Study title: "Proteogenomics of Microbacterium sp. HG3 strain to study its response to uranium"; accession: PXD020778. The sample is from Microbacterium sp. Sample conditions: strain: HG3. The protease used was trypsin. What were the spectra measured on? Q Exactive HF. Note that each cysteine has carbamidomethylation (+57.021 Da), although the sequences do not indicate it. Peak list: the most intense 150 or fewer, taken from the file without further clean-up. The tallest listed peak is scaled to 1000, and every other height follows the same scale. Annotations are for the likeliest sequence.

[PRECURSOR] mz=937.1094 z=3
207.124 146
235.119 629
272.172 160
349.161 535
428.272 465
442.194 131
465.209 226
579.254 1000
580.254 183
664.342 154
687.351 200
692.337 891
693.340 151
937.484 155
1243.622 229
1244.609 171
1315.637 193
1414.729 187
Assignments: 272.172 y2, 428.272 y3, 687.351 y6, 465.209 b4, 579.254 b5, 692.337 b6, 664.342 a6, 207.124 int(PH-CO), 235.119 int(PH), 349.161 int(PHN), 580.254 b5 M+1, 693.340 b6 M+1
Putative IDs:
- (ac)-STPHNIPSFPAQTENSSVADSGDRPR (0.60)
- anything else (0.40)